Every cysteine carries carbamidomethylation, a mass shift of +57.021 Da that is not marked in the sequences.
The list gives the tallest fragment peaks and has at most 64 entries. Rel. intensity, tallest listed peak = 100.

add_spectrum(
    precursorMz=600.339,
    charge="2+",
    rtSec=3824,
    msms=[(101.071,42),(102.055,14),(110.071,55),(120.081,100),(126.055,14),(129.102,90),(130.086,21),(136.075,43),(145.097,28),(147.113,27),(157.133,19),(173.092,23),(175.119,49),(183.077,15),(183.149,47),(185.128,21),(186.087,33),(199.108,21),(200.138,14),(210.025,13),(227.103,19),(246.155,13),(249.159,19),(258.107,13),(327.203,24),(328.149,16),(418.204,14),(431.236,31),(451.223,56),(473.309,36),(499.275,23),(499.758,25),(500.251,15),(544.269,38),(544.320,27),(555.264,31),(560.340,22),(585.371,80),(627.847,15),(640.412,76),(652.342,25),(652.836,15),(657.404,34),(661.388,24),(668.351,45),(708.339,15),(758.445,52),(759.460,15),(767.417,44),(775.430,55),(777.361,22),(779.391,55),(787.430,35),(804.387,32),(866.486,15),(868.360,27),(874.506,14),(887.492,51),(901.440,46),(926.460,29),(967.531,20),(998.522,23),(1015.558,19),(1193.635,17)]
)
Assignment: LAQETIIANAR, very strong
Calculated monoisotopic mass: 1198.6670 Da | Matched intensity: 21% | Bonds covered: 8 of 10 | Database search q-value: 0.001 | Neutral mass: 1198.663 Da | Termini: one end was not made by the enzyme | Order not fixed by the main ion series: L1-A2, A8-N9
Fragment matches:
- y7, 758.445
- y8, 887.492
- y1, 175.119
- imm(Q), 101.071
- y6, 657.404
- y4, 431.236
- y5, 544.320
- y9-NH3, 998.522
- y9-H2O(2+), 499.275
- b2, 185.128
- a2, 157.133
- y9, 1015.558
- imm(E), 102.055
- y2, 246.155

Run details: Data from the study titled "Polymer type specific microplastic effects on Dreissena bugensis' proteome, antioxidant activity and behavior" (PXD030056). The sample material stems from Dreissena rostriformis bugensis. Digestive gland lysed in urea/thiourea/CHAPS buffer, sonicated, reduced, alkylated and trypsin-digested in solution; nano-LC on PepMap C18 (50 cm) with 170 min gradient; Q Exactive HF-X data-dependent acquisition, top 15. Sample conditions: material: digestive gland. Proteins were subjected to digestion with trypsin. Measurements were performed with Q Exactive HF-X as the instrument.